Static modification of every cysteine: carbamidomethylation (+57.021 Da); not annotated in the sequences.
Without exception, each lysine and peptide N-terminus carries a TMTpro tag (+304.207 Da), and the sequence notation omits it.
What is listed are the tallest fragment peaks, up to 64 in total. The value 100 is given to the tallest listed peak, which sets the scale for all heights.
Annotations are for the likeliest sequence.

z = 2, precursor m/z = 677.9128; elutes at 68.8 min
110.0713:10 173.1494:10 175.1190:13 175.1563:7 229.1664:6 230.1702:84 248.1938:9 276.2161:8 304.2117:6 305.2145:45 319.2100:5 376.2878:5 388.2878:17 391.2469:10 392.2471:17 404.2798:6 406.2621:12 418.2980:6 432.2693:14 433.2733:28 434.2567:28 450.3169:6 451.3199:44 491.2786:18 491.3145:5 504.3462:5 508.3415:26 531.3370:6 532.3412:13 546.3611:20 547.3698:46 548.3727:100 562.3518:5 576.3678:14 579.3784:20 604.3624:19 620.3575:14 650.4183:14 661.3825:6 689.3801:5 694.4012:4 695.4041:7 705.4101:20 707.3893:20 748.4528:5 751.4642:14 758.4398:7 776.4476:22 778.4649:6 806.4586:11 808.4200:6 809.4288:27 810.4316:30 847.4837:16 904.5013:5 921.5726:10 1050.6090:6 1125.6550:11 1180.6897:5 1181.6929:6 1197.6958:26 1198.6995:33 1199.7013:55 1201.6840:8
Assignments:
305.2145,intact tag
406.2621,a1
434.2567,b1
451.3199,y1
491.2786,b2
491.3145,y2-NH3
508.3415,y2
562.3518,y3-NH3
576.3678,a3
579.3784,y3
604.3624,b3
650.4183,y4
705.4101,b4
748.4528,a5
751.4642,y5
758.4398,b5-H2O
776.4476,b5
847.4837,b6
904.5013,b7
921.5726,y7
Putative IDs:
#1 EGLTAAGK | 99%
Molecular formula: C47[13C]14H105N11[15N]4O18
Mass error: -0.2 ppm
Share of listed intensity explained: 32%
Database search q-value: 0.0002
Protein match: Protein OS-9 (OS9, Q13438)
Residues: 583-590
Species: Homo sapiens
Order not fixed by the main ion series: none

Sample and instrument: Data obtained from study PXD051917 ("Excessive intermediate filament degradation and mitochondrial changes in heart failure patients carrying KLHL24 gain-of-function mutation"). organism=Homo sapiens. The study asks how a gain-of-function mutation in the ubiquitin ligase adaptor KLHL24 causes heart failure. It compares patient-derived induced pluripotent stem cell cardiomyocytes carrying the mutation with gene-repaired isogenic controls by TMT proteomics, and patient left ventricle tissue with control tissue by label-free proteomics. Protein cleavage by trypsin. Data were collected with HCD fragmentation on Orbitrap Exploris 480.